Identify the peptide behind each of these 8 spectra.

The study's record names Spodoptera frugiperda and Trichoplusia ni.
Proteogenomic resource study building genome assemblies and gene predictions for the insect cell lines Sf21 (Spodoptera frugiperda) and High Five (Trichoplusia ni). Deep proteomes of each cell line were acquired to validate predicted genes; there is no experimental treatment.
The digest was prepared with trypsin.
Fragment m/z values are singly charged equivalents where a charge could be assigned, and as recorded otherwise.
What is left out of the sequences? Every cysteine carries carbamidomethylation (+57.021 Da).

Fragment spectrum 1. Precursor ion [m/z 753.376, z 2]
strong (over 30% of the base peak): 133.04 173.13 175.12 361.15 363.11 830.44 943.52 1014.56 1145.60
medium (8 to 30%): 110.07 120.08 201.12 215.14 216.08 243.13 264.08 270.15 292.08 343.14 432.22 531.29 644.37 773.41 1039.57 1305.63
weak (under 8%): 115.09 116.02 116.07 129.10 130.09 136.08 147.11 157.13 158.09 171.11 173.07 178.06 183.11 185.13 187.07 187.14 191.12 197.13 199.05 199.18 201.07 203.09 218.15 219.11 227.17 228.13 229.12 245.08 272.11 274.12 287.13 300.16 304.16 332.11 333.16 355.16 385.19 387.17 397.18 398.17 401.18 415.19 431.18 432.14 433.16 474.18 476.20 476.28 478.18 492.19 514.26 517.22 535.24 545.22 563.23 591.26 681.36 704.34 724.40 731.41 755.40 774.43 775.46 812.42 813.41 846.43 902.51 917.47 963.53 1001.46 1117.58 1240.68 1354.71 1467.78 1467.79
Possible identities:
#1 SLCMALGEIVQER, probability 99%
Calculated monoisotopic mass: 1504.7378 Da
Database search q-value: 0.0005
Annotated peaks:
  830.44 y7
  133.04 imm. C(cam)
  943.52 y8
  1014.56 y9
  363.11 CMA internal
  173.13 a2
  1145.60 y10
  361.15 b3
  175.12 y1
  644.37 y5
  292.08 CM internal
  201.12 b2
  531.29 y4
  264.08 CM-CO internal
  215.14 EI-CO internal
  1305.63 y11
  432.22 y3
  773.41 y6
  243.13 EI internal
  343.14 b3-H2O
  304.16 y2
  300.16 LGE internal
  415.19 y3-NH3
  545.22 b5-H2O
  274.12 LC internal
  474.18 b4-H2O
  158.09 y1-NH3
  563.23 b5
  203.09 MA internal
  813.41 y7-NH3
  228.13 VQ internal
  492.19 b4
  287.13 y2-NH3
  476.20 LCMA internal
  535.24 a5
  157.13 AL-CO internal
  185.13 AL internal
  171.11 LG internal
  333.16 a3
  183.11 b2-H2O
  514.26 y4-NH3
  755.40 y6-H2O
  187.07 GE internal
  812.42 y7-H2O

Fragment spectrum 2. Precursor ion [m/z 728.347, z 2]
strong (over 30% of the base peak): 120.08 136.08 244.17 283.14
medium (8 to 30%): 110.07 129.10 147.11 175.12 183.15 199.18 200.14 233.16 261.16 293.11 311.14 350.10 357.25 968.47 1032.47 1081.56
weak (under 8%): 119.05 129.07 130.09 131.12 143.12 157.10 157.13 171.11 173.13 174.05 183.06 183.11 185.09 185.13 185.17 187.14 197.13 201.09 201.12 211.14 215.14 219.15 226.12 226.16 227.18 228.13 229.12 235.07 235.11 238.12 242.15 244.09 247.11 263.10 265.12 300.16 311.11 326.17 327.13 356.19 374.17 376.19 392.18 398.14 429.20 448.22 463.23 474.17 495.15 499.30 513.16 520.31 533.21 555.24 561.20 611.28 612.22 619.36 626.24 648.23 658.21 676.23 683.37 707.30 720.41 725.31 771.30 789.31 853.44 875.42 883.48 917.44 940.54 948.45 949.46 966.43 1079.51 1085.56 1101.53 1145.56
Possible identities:
#1 YFIDSM(ox)YYLPK, probability 99%
Calculated monoisotopic mass: 1454.6792 Da
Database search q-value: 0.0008
Annotated peaks:
  136.08 imm. Y
  283.14 a2
  120.08 imm. F
  244.17 y2
  311.14 b2
  233.16 FI-CO internal
  147.11 y1
  129.10 y1-H2O
  968.47 y8-CH4SO
  357.25 y3
  1032.47 y8
  261.16 FI internal
  1081.56 y9-CH4SO
  350.10 DSM(ox) internal
  183.15 LP-CO internal
  513.16 DSM(ox)Y internal
  229.12 ID internal
  226.16 y2-H2O
  130.09 y1-NH3
  201.12 ID-CO internal
  1145.56 y9
  520.31 y4
  327.13 YY internal
  853.44 y7-CH4SO
  398.14 SM(ox)Y internal
  211.14 LP internal
  311.11 M(ox)Y internal
  235.07 SM(ox) internal
  917.44 y7
  376.19 FID internal
  474.17 M(ox)YY internal
  561.20 SM(ox)YY internal
  683.37 y5

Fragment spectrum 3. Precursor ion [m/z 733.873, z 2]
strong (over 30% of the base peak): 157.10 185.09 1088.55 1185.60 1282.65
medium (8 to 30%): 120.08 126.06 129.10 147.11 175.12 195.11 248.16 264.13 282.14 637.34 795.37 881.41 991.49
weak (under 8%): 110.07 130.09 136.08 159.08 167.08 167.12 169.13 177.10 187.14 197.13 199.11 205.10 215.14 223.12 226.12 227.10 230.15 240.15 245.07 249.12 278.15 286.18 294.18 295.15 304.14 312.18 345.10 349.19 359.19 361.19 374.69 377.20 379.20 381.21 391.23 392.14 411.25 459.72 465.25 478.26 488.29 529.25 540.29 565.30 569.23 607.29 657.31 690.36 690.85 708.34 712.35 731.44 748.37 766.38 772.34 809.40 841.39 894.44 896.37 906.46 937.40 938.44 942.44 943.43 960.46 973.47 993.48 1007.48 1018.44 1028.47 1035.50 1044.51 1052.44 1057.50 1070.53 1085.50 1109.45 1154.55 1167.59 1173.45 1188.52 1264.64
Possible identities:
#1 SPPPPPVSTTEETK, probability 99%
Calculated monoisotopic mass: 1465.7300 Da
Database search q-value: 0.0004
Annotated peaks:
  1088.55 y10
  1185.60 y11
  157.10 a2
  1282.65 y12
  185.09 b2
  991.49 y9
  282.14 b3
  195.11 PP internal
  248.16 y2
  264.13 b3-H2O
  795.37 y7
  147.11 y1
  129.10 y1-H2O
  167.12 PP-CO internal
  1070.53 y10-H2O
  708.34 y6
  130.09 y1-NH3
  1167.59 y11-H2O
  169.13 PV-CO internal
  167.08 b2-H2O
  894.44 y8
  294.18 PPV internal
  230.15 y2-H2O
  1264.64 y12-H2O
  197.13 PV internal
  607.29 y5
  690.36 y13++
  359.19 y3-H2O
  391.23 PPPV internal
  379.20 b4
  381.21 PPVS internal
  377.20 y3
  488.29 PPPPV internal
  361.19 b4-H2O

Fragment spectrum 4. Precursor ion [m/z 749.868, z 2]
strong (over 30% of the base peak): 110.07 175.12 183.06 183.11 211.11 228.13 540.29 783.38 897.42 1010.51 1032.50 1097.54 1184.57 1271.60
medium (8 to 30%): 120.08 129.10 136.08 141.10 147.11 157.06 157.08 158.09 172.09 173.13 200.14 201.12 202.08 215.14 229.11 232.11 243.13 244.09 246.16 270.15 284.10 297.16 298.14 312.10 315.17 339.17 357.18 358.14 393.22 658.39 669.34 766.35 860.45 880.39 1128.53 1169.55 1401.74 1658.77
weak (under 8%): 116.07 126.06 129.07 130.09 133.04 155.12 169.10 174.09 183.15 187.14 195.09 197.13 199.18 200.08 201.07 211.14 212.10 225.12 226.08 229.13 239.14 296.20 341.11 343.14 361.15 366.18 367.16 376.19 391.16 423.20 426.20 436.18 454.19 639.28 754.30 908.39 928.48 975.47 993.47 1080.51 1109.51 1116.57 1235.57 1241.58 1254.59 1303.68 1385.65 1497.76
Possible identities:
#1 LNSSSLNNEFFAR, probability 99%
Calculated monoisotopic mass: 1497.7212 Da
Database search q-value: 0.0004
Annotated peaks:
  897.42 y7
  228.13 b2
  1271.60 y11
  175.12 y1
  1097.54 y9
  1010.51 y8
  1184.57 y10
  183.11 SL-H2O internal
  540.29 y4
  783.38 y6
  211.11 b2-NH3
  393.22 y3
  202.08 NS internal
  246.16 y2
  669.34 y5
  120.08 imm. F
  880.39 y7-NH3
  315.17 b3
  200.14 a2
  244.09 NE internal
  297.16 b3-H2O
  298.14 b3-NH3
  173.13 SL-CO internal
  201.12 SL internal
  358.14 NNE internal
  766.35 y6-NH3
  158.09 y1-NH3
  174.09 NS-CO internal
  226.08 NE-H2O internal
  376.19 y3-NH3
  993.47 y8-NH3
  1385.65 y12
  1080.51 y9-NH3
  1235.57 b11-H2O
  391.16 NEF internal

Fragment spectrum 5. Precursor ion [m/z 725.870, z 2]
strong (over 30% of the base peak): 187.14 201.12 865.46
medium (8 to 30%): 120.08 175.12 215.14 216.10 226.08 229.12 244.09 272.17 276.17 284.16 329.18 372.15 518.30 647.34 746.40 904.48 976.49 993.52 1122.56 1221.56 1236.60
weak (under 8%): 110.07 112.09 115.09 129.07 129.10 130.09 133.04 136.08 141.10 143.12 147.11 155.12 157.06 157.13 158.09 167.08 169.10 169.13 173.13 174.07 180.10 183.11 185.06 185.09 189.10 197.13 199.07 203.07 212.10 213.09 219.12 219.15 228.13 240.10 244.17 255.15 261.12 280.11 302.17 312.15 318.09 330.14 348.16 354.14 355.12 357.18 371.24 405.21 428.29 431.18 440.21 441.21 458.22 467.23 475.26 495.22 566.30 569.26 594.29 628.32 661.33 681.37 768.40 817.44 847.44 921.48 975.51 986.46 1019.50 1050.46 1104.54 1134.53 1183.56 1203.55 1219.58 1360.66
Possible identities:
#1 TLNEQPSYFVPR, probability 99%
Calculated monoisotopic mass: 1449.7252 Da
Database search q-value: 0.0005
Annotated peaks:
  865.46 y7
  187.14 a2
  272.17 y2
  215.14 b2
  244.09 NE internal
  1236.60 y10
  993.52 y8
  175.12 y1
  1122.56 y9
  372.15 NEQ internal
  120.08 imm. F
  216.10 NE-CO internal
  329.18 b3
  226.08 NE-H2O internal
  976.49 y8-NH3
  495.22 PSYF internal
  136.08 imm. Y
  768.40 y6
  371.24 y3
  975.51 y8-H2O
  255.15 y2-NH3
  458.22 b4
  594.29 PSYFV internal
  847.44 y7-H2O
  681.37 y5
  348.16 PSY internal
  312.15 b3-NH3
  228.13 LN internal
  354.14 NEQ-H2O internal
  1219.58 y10-NH3
  185.09 PS internal
  1104.54 y9-H2O
  197.13 b2-H2O
  330.14 PSY-H2O internal
  357.18 LNE internal
  158.09 y1-NH3
  569.26 b5-NH3
  167.08 PS-H2O internal
  440.21 b4-H2O
  112.09 imm. R-NH3

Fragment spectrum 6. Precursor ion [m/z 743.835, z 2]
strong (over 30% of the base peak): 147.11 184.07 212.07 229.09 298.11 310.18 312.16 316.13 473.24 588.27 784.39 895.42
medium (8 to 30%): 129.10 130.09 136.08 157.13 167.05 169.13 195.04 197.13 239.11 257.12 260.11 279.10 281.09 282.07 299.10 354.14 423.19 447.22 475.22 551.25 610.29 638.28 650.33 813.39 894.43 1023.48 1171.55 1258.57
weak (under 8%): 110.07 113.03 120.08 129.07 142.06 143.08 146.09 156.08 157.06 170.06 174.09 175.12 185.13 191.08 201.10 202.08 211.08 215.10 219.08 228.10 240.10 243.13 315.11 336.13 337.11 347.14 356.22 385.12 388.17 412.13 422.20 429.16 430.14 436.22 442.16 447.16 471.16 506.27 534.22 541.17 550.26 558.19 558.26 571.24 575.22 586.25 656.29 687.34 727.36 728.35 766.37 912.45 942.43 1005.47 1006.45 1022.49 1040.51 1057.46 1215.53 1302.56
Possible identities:
#1 NNSMQQPVDYYK, probability 99%
Calculated monoisotopic mass: 1485.6558 Da
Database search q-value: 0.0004
Annotated peaks:
  784.39 y6
  229.09 b2
  312.16 PVD internal
  298.11 b3-H2O
  212.07 b2-NH3
  310.18 y2
  588.27 y4
  316.13 b3
  184.07 NS-H2O internal
  895.42 y7-NH3
  473.24 y3
  147.11 y1
  475.22 PVDY internal
  136.08 imm. Y
  299.10 b3-NH3
  1023.48 y8-NH3
  129.10 y1-H2O
  257.12 QQ internal
  130.09 y1-NH3
  169.13 PV-CO internal
  638.28 PVDYY internal
  260.11 MQ internal
  279.10 DY internal
  894.43 y7-H2O
  1171.55 y9
  1258.57 y10
  197.13 PV internal
  201.10 a2
  1040.51 y8
  429.16 b4-H2O
  191.08 SM-CO internal
  1022.49 y8-H2O
  687.34 y5
  202.08 NS internal
  388.17 MQQ internal
  447.16 b4
  430.14 b4-NH3
  347.14 SMQ internal
  219.08 SM internal
  912.45 y7
  211.08 b2-H2O
  442.16 DYY internal
  571.24 y4-NH3
  558.19 b5-NH3
  215.10 VD internal
  174.09 NS-CO internal

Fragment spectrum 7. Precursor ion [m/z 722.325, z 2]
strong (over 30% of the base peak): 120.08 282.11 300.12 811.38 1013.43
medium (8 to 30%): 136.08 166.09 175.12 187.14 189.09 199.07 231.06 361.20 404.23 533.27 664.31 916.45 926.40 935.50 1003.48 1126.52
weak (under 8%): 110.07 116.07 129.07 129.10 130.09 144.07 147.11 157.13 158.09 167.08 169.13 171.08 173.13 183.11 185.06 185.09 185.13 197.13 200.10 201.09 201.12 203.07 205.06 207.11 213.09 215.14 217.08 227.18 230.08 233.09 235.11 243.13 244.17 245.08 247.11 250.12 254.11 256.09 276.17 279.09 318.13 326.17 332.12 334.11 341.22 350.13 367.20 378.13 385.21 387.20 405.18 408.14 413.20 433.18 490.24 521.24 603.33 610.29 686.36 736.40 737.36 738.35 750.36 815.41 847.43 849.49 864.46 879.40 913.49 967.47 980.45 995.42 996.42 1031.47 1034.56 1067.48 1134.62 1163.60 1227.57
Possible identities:
#1 DTTISDFMEQTR, probability 99%
Calculated monoisotopic mass: 1442.6348 Da
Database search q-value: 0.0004
Annotated peaks:
  1013.43 y8
  300.12 b3-H2O
  120.08 imm. F
  811.38 y6
  187.14 TI-CO internal
  175.12 y1
  926.40 y7
  199.07 b2-H2O
  1126.52 y9
  664.31 y5
  404.23 y3
  533.27 y4
  189.09 a2
  217.08 b2
  318.13 b3
  1227.57 y10
  215.14 TI internal
  413.20 b4-H2O
  173.13 IS-CO internal
  350.13 SDF internal
  276.17 y2
  201.12 IS internal
  185.06 SD-H2O internal
  203.07 SD internal
  158.09 y1-NH3
  996.42 y8-NH3
  183.11 IS-H2O internal
  197.13 TI-H2O internal
  995.42 y8-H2O
  387.20 y3-NH3
  332.12 SDF-H2O internal

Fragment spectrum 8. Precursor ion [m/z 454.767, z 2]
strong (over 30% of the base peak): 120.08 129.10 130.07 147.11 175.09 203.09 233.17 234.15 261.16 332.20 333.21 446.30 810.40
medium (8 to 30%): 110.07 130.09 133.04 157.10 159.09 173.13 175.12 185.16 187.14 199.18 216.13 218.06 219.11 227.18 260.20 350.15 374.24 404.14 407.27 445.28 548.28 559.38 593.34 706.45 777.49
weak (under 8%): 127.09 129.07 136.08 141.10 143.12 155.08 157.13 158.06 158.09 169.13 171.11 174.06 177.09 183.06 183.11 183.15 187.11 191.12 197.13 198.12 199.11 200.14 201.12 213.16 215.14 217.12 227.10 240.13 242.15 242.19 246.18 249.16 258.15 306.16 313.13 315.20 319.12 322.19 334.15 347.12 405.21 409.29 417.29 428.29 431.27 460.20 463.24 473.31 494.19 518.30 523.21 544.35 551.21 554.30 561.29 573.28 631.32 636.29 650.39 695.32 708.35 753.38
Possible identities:
#1 MAFIIVSK, probability 99%
Calculated monoisotopic mass: 907.5201 Da
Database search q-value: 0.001
Annotated peaks:
  175.09 a2
  120.08 imm. F
  234.15 y2
  261.16 FI internal
  333.21 y3
  203.09 b2
  129.10 y1-H2O
  147.11 y1
  233.17 FI-CO internal
  446.30 y4
  332.20 AFI internal
  374.24 FII internal
  706.45 y6
  130.09 y1-NH3
  777.49 y7
  219.11 AF internal
  559.38 y5
  227.18 II internal
  350.15 b3
  216.13 y2-H2O
  445.28 AFII internal
  199.18 II-CO internal
  185.16 IV-CO internal
  187.11 VS internal
  213.16 IV internal
  191.12 AF-CO internal
  315.20 y3-H2O
  473.31 FIIV internal
  215.14 y4-NH3++
  463.24 b4
  428.29 y4-H2O
  217.12 y2-NH3